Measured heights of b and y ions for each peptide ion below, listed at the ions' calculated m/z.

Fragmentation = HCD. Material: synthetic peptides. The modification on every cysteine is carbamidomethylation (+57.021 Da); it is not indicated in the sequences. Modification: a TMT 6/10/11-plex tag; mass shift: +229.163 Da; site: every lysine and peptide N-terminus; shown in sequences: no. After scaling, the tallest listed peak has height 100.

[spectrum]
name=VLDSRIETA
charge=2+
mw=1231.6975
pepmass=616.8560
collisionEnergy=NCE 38
M/Z        abundance  annotation
================================
191.10     12         y2
320.15     2          y3
329.24     25         b1
400.75     22         b5(2+)
442.32     12         b2
457.29     3          b6(2+)
521.81     22         b7(2+)
557.35     96         b3
572.33     7          b8(2+)
589.33     2          y5
644.38     5          b4
676.36     100        y6
791.39     6          y7
904.47     12         y8

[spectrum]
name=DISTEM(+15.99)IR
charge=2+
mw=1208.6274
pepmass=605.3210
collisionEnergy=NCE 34
M/Z        abundance  annotation
================================
175.12     71         y1
288.20     14         y2
345.20     68         b1
435.24     12         y3
458.28     26         b2
646.36     24         b4
665.33     3          y5
752.36     15         y6
775.40     100        b5
865.44     19         y7
922.44     37         b6
1035.52    10         b7

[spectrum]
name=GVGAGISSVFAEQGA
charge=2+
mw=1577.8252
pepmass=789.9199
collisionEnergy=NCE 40
M/Z        abundance  annotation
================================
147.08     12         y2
275.14     6          y3
287.19     10         b1
386.26     16         b2
443.28     12         b3
514.32     23         b4
571.34     100        b5
684.42     39         b6
771.46     26         b7
858.49     50         b8
957.56     26         b9
1104.63    12         b10
1175.66    3          b11

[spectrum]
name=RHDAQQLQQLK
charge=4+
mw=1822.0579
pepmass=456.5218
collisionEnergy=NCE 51
M/Z        abundance  annotation
================================
193.64     2          b1(2+)
213.46     5          b3(3+)
237.14     2          b4(3+)
262.17     6          b2(2+)
279.82     1          b5(3+)
319.68     100        b3(2+)
355.20     22         b4(2+)
376.28     54         y1
386.27     13         b1
419.23     33         b5(2+)
483.26     15         b6(2+)
489.36     17         y2
523.33     2          b2
617.42     4          y3
638.36     12         b3
709.39     7          b4
837.45     9          b5
965.51     2          b6

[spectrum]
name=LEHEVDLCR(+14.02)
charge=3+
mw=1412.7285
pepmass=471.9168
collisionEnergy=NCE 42
M/Z        abundance  annotation
================================
189.13     19         y1
305.18     20         b3(2+)
343.25     34         b1
349.17     6          y2
369.70     6          b4(2+)
462.25     21         y3
472.30     100        b2
476.75     2          b6(2+)
577.28     16         y4
609.36     12         b3
676.34     9          y5
738.40     1          b4
805.39     4          y6